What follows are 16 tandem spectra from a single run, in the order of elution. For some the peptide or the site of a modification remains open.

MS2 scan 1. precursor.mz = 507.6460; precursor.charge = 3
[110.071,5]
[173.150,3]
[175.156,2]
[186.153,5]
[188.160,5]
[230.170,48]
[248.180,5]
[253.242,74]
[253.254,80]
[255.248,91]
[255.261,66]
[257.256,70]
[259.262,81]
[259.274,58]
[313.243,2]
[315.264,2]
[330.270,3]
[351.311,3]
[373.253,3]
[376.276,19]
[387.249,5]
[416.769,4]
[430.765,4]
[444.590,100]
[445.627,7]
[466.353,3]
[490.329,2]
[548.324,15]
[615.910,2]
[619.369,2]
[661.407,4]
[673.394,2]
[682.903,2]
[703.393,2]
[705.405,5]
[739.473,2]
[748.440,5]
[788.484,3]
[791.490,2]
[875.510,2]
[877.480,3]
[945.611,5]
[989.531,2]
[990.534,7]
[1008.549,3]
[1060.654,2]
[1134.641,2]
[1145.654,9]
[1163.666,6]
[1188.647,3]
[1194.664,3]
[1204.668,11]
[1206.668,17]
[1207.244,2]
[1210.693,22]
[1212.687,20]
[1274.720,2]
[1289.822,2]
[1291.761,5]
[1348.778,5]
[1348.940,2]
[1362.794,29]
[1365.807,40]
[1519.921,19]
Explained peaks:
mz,ion
230.17,cleaved tag
376.28,y1
387.25,b3²⁺
430.77,b4²⁺
548.32,y3
661.41,y4
748.44,y5
877.48,y6
1145.65,b7
Putative peptide: (+229.16)-GK(+229.16)ESIGDK(+229.16)
Match probability: 90%
Competing matches: none close

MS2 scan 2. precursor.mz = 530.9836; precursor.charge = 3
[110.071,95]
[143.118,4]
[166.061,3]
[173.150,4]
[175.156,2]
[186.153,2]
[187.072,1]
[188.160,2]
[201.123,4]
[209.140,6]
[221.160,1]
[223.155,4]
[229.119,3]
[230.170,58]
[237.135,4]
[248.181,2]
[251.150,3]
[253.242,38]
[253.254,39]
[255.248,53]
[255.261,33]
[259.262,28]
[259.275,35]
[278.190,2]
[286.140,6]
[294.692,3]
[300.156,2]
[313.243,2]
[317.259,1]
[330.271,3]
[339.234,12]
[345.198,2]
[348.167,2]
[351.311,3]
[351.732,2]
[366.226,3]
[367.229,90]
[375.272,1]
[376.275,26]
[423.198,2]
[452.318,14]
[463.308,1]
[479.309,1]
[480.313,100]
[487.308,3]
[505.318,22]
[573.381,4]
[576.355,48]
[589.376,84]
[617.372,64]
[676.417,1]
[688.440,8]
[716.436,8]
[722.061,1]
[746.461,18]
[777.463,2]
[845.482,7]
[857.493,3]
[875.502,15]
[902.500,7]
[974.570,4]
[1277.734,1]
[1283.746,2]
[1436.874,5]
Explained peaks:
mz,ion
110.07,H immonium
187.07,EG internal
201.12,VE-CO internal
209.14,HV-CO internal
223.16,IH-CO internal
229.12,VE internal
230.17,cleaved tag
237.14,HV internal
251.15,IH internal
286.14,VEG internal
300.16,EGI internal
339.23,a1
367.23,b1
376.28,y1
423.20,HVEG internal
452.32,a2
480.31,b2
487.31,y2-H2O
505.32,y2
576.36,y3
589.38,a3
617.37,b3
688.44,a4
716.44,b4
746.46,y5
845.48,b5
857.49,y6-H2O
875.50,y6
902.50,b6
974.57,y7
Putative peptide: (+229.16)-HIHVEGIAEK(+229.16)
Match probability: 99%
Competing matches: none close

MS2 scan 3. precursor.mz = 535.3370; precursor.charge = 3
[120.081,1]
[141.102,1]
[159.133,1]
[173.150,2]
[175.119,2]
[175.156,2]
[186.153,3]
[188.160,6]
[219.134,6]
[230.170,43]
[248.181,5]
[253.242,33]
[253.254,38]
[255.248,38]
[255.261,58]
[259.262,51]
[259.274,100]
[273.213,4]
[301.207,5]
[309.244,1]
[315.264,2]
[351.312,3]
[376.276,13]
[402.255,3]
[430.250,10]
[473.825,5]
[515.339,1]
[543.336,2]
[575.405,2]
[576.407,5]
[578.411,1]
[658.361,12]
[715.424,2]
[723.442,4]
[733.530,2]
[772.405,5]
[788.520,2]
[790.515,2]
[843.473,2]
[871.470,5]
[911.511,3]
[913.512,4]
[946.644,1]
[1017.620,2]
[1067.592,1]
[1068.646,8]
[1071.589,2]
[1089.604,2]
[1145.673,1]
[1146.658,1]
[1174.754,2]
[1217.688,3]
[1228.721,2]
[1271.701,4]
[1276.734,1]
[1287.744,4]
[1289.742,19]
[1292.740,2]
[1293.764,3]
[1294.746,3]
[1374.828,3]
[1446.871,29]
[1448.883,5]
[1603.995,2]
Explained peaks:
mz,ion
230.17,cleaved tag
273.21,a1
301.21,b1
376.28,y1
402.26,a2
430.25,b2
473.83,y4²⁺
515.34,a3
543.34,b3
658.36,b4
733.53,y2
772.41,b5
843.47,a6
871.47,b6
946.64,y4
1174.75,y6
1228.72,b7
1604.00,parent
Putative peptide: (+229.16)-AEIDNVK(+229.16)K(+229.16)
Match probability: 90%
Competing matches: none close

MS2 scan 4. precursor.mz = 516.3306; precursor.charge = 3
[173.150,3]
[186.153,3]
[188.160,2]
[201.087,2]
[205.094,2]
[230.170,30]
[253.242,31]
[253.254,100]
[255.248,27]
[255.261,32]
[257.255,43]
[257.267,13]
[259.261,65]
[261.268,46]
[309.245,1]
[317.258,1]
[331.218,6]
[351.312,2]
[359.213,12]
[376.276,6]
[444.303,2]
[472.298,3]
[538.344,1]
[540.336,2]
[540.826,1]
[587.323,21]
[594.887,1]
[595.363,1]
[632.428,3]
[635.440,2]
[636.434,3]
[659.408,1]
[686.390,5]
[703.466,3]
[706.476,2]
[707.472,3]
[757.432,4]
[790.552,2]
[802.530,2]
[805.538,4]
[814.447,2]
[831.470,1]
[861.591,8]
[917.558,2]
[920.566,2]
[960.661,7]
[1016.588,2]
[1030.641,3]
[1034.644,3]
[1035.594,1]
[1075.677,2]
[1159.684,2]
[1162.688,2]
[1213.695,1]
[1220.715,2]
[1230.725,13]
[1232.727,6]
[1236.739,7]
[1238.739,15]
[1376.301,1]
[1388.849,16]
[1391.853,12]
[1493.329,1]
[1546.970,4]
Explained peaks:
mz,ion
230.17,cleaved tag
331.22,a1
359.21,b1
376.28,y1
444.30,a2
472.30,b2
538.34,y6²⁺
587.32,b3
594.89,y7²⁺
686.39,b4
757.43,b5
790.55,y3
814.45,b6
861.59,y4
960.66,y5
1075.68,y6
1546.97,parent
Putative peptide: (+229.16)-EIDVAGK(+229.16)K(+229.16)
Match probability: 90%
Competing matches: none close

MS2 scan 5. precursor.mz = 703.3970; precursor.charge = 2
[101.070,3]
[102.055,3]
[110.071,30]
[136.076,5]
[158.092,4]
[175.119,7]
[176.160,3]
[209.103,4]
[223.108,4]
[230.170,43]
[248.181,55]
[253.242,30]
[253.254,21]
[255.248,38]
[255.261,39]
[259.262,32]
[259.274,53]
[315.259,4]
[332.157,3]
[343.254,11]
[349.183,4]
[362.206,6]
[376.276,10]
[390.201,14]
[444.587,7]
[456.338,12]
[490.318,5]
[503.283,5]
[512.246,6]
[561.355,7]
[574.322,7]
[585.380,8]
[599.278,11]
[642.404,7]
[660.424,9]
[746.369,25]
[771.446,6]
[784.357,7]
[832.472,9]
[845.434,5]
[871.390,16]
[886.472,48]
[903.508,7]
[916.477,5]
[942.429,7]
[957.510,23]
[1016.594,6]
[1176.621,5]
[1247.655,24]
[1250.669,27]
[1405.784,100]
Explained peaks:
mz,ion
230.17,cleaved tag
362.21,a1
376.28,y1
390.20,b1
490.32,y2
503.28,b2
561.36,y3
574.32,b3
660.42,y4
746.37,b5
832.47,y6
845.43,b6
903.51,y7
916.48,b7
1016.59,y8
1405.78,parent
Putative peptide: (+229.16)-C(+57.02)LAGDVANK(+229.16)
Match probability: 99%
Competing matches: none close

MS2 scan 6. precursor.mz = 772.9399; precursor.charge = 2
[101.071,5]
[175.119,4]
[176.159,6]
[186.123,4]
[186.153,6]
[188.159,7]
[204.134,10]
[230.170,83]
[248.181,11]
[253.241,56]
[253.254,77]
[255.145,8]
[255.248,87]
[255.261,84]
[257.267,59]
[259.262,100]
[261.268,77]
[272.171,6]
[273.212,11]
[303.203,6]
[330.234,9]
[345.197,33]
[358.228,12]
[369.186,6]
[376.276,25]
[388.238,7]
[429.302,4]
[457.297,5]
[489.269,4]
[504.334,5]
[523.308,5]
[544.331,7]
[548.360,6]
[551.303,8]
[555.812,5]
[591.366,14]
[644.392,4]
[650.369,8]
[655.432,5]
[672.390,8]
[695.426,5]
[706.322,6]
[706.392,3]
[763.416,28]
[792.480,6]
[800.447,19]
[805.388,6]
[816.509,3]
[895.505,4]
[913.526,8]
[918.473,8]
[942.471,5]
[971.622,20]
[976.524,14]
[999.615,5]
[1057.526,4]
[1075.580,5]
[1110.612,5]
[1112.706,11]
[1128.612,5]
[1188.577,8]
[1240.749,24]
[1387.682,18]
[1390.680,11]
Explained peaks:
mz,ion
230.17,cleaved tag
273.21,a1
376.28,y1
388.24,b2
523.31,a3
551.30,b3
650.37,b4
895.51,y5
942.47,b6
Putative peptide: (+229.16)-ASYVYENIK(+229.16)
Match probability: 90%
Competing matches: none close

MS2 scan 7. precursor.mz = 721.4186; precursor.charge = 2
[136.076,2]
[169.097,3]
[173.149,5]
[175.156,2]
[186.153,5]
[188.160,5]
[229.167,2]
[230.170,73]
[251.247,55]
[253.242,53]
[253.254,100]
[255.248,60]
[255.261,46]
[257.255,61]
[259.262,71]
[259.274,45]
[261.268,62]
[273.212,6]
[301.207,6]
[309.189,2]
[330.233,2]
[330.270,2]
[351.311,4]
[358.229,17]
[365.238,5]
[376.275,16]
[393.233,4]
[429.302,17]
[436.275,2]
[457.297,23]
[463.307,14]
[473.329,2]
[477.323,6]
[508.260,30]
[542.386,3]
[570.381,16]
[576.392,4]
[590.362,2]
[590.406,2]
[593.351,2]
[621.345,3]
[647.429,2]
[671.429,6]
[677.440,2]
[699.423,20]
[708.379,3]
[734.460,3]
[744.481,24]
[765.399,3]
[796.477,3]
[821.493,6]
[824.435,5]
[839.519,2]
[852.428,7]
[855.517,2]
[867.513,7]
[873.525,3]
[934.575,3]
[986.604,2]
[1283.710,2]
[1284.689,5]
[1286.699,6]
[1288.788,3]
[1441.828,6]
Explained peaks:
mz,ion
136.08,Y immonium
230.17,cleaved tag
365.24,a1
376.28,y1
393.23,b1
477.32,y2
508.26,b2
590.41,y3
593.35,a3
621.35,b3
677.44,y4
708.38,b4
734.46,y5
765.40,b5
821.49,y6
824.44,a6
852.43,b6
934.58,y7
1441.83,parent
Putative peptide: (+229.16)-YDISGSLTK(+229.16)
Match probability: 90%
Competing matches: none close
Another precursor seems to contribute: (+229.16)-AGVLEPAISK(+229.16)/2 at m/z 721.95, with b2 358.23, b3 457.30, y2 463.31, b4 570.38, y3 576.39, y4 647.43, b5 699.42, y5 744.48, b6 796.48, b7 867.51, y6 873.53, y7 986.60

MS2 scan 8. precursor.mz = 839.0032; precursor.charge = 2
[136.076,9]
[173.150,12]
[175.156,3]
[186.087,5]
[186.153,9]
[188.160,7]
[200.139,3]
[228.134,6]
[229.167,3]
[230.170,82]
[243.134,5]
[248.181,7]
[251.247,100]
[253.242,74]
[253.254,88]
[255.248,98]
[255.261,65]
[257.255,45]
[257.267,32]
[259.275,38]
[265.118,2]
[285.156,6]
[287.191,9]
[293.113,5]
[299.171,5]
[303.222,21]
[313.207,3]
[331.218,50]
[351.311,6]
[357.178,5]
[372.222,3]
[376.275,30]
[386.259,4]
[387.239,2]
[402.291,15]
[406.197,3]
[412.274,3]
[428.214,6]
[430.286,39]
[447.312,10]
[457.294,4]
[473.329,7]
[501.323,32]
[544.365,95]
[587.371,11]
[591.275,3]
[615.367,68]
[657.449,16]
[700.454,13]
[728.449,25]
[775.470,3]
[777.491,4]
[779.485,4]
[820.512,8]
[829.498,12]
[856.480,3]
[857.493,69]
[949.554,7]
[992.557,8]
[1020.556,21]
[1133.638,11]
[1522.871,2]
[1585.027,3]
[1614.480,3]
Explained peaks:
mz,ion
136.08,Y immonium
230.17,cleaved tag
285.16,VAN internal
299.17,ANI internal
303.22,a1
331.22,b1
357.18,NIE internal
376.28,y1
402.29,a2
406.20,IEY internal
412.27,b2-H2O
428.21,ANIE internal
430.29,b2
447.31,y2
473.33,a3
501.32,b3
544.37,y3
587.37,a4
615.37,b4
657.45,y4
700.45,a5
728.45,b5
820.51,y5
829.50,a6
857.49,b6
949.55,y6
992.56,a7
1020.56,b7
1133.64,b8
Putative peptide: (+229.16)-TVANIEYLPAK(+229.16)
Match probability: 99%
Competing matches: none close

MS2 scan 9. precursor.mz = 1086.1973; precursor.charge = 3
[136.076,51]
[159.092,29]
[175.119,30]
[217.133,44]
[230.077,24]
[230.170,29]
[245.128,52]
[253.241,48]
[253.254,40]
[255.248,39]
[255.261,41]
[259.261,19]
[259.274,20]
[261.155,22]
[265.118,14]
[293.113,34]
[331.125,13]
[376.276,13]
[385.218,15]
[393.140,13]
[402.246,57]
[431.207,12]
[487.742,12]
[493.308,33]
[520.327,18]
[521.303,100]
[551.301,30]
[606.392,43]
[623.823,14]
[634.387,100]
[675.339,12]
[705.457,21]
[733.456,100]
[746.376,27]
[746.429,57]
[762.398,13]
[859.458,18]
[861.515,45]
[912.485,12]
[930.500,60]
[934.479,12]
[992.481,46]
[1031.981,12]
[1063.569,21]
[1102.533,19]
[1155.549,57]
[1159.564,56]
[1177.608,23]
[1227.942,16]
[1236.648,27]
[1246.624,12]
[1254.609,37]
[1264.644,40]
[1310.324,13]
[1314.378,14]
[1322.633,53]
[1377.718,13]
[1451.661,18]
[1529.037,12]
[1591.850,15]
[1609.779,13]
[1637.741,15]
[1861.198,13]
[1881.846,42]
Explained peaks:
mz,ion
136.08,Y immonium
230.17,cleaved tag
376.28,y1
520.33,y3
551.30,b3
746.43,y5
762.40,b5
859.46,y6-H2O
934.48,y7
992.48,b7
1155.55,b8
1254.61,b9
Putative peptide: (+229.16)-AYSPNTEYVYEYEAQLATGMPEGSK(+229.16)
Match probability: 90%
Competing matches: none close

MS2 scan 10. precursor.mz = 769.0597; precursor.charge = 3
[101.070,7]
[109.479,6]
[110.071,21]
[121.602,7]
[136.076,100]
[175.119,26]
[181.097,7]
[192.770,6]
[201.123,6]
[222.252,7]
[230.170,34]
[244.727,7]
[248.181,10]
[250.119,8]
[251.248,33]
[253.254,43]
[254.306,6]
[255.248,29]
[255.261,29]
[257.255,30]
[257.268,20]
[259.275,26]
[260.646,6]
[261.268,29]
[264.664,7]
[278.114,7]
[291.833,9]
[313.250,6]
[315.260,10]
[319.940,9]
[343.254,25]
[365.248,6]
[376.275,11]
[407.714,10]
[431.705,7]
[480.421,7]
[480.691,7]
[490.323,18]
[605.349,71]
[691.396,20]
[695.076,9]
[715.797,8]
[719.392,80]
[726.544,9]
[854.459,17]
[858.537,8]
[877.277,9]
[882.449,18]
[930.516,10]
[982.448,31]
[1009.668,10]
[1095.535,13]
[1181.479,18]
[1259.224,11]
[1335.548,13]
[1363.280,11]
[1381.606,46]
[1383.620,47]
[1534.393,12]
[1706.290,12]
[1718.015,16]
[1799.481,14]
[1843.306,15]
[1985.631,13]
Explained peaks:
mz,ion
101.07,Q immonium
136.08,Y immonium
175.12,y1
230.17,cleaved tag
260.65,y4-H2O²⁺
315.26,a1
343.25,b1
490.32,b2
605.35,b3
691.40,a4
719.39,b4
854.46,a5
882.45,b5
1095.54,y9
Putative peptide: (+229.16)-IFDNYQSLLNSENYVTR
Match probability: 99%
Competing matches: none close

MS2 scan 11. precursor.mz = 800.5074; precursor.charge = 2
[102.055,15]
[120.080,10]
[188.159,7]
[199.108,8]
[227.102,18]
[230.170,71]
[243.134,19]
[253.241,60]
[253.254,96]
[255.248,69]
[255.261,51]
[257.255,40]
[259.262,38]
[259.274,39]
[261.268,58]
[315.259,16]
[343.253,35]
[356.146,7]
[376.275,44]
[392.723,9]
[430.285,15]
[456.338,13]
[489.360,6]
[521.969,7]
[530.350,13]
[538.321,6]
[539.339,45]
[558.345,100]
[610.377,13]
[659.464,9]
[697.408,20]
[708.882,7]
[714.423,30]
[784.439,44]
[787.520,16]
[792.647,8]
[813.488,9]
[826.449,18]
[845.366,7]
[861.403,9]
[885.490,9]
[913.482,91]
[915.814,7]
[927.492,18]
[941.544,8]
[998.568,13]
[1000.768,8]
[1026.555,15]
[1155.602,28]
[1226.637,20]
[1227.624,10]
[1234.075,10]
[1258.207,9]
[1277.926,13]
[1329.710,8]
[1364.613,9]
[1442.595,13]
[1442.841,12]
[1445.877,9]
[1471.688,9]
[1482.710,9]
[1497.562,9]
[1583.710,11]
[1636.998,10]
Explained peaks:
mz,ion
102.06,E immonium
230.17,cleaved tag
315.26,a1
343.25,b1
376.28,y1
456.34,b2
489.36,y2
659.46,y4
714.42,b4
787.52,y5
813.49,b5
941.54,b6
998.57,b7
Putative peptide: (+229.16)-ILEEVQGILK(+229.16)
Match probability: 90%
Competing matches: none close

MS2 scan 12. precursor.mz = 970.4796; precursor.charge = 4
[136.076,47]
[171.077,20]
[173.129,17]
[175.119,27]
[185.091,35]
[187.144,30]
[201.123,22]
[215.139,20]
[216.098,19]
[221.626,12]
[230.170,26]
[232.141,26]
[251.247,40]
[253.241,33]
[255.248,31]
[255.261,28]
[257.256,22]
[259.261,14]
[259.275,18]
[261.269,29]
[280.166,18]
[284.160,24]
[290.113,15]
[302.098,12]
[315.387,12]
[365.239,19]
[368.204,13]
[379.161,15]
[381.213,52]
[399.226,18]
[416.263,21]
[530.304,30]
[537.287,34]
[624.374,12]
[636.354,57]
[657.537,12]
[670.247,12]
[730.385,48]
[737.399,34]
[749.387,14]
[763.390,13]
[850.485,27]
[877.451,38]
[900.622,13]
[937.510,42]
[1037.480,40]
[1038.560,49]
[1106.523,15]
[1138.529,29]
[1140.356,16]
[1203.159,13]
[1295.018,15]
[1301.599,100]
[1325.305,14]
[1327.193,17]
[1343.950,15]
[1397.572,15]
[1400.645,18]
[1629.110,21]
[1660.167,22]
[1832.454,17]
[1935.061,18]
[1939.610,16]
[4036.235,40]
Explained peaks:
mz,ion
136.08,Y immonium
173.13,VT-CO internal
175.12,y1
185.09,PS internal
187.14,TL-CO internal
201.12,VT internal
215.14,TL internal
216.10,NT internal
230.17,cleaved tag
232.14,y2
302.10,DAD internal
365.24,a1
399.23,LSTP internal
416.26,y4
530.30,y5
537.29,b3
636.35,b4
730.39,y7
737.40,b5
850.49,b6
877.45,y8
937.51,b7
1037.48,y9
1038.56,b8
1138.53,y10
1301.60,y11
1400.65,y12
Putative peptide: (+229.16)-YSGVTLSTPSLTVLNTDADDQAVYTC(+57.02)FAENAIGR
Match probability: 90%
Competing matches: none close

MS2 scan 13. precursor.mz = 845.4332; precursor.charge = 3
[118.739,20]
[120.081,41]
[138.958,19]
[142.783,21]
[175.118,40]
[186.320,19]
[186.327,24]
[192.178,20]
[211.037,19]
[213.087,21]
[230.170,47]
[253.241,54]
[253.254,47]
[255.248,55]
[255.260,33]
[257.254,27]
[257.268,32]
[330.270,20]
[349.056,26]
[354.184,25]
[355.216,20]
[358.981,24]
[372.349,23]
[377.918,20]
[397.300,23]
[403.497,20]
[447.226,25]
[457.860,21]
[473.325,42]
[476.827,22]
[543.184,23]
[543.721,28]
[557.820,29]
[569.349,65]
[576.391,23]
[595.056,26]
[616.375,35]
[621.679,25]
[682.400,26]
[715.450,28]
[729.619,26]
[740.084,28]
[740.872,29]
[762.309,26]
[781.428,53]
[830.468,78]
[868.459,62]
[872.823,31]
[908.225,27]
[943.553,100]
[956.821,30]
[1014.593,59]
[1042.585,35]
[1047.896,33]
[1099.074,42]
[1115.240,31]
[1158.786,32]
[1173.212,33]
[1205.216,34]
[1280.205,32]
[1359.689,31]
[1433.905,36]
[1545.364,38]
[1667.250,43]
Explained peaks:
mz,ion
120.08,F immonium
175.12,y1
230.17,cleaved tag
569.35,b3
616.38,y6
715.45,y7
781.43,b5
830.47,y8
868.46,b6
943.55,y9
1014.59,y10
Putative peptide: (+229.16)-EPLPDSPFTC(+57.02)M(+15.99)ALDVTGALVR
Match probability: 90%
Competing matches: none close

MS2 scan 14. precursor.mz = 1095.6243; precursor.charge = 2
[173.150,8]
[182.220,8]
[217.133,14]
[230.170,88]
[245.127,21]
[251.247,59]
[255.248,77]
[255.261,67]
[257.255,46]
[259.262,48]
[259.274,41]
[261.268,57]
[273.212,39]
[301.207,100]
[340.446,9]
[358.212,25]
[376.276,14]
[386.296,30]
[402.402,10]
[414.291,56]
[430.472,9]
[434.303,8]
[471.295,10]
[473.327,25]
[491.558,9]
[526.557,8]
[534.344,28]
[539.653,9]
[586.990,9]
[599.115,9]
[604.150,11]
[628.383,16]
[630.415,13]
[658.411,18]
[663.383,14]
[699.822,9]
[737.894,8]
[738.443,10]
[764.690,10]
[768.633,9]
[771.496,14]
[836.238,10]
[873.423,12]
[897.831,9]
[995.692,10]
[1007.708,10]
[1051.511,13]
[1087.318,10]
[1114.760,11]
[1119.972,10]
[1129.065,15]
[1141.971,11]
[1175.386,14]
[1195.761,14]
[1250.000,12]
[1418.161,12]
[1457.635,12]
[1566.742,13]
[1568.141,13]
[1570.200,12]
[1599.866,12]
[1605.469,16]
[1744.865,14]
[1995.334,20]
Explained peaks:
mz,ion
230.17,cleaved tag
273.21,a1
301.21,b1
358.21,LPF internal
376.28,y1
386.30,a2
414.29,b2
471.30,LPFL internal
534.34,y3
630.42,a4
658.41,b4
663.38,y4
771.50,b5
Putative peptide: (+229.16)-ALPFLIEGVASEAEGTK(+229.16)
Match probability: 90%
Competing matches: none close

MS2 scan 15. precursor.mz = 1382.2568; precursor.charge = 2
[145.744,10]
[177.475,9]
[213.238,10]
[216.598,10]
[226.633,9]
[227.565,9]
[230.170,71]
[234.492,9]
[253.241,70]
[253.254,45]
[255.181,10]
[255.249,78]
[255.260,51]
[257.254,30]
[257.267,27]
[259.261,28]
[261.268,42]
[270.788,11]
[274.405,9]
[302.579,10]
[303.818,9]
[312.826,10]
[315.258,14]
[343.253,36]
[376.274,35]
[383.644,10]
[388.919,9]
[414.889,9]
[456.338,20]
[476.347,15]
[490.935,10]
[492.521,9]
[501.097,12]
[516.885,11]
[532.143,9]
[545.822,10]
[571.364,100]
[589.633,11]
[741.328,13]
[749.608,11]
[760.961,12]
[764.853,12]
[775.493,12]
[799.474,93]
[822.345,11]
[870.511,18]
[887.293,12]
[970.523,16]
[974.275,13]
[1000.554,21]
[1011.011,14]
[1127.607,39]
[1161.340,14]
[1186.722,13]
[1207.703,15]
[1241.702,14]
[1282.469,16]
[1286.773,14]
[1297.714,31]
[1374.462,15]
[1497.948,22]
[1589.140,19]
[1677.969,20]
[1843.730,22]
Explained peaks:
mz,ion
230.17,cleaved tag
315.26,a1
343.25,b1
376.27,y1
456.34,b2
571.36,b3
799.47,b5
870.51,b6
1127.61,b8
1297.71,b10
Putative peptide: (+229.16)-LLDIDAEQLGIPDTEYSSVVK(+229.16)
Match probability: 90%
Competing matches: none close

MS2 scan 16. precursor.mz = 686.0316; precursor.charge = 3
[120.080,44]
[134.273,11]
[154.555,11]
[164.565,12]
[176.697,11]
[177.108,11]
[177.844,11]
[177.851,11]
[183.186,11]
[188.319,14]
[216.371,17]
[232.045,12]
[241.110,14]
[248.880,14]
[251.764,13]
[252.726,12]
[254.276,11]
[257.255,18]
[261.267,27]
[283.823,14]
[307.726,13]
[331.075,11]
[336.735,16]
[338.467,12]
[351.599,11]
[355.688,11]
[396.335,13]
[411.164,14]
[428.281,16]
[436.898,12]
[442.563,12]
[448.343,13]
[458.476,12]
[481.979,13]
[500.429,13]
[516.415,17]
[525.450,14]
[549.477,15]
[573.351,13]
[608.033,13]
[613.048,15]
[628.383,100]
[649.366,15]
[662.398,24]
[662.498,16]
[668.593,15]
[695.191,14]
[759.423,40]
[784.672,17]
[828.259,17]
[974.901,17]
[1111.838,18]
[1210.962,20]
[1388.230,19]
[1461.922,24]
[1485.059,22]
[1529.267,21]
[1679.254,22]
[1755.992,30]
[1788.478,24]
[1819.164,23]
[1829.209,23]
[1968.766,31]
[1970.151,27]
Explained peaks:
mz,ion
120.08,F immonium
573.35,y4-H2O
628.38,b4
662.40,y5
759.42,b5
Putative peptide: (+229.16)-ALVDMFLDMEAGTGK(+229.16)
Match probability: 60%
Competing matches: none close

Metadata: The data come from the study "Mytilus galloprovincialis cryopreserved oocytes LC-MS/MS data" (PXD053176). The sample under study is from Mytilus galloprovincialis. Recorded for this sample: material: oocytes; multiplexed conditions: seawater control, DMSO 1.5 M, ethylene glycol 1.5 M, each cryoprotectant with flash freezing or monitored slow freezing; fraction: 5. The proteins underwent trypsin digestion. The spectra were recorded on LTQ Orbitrap Elite.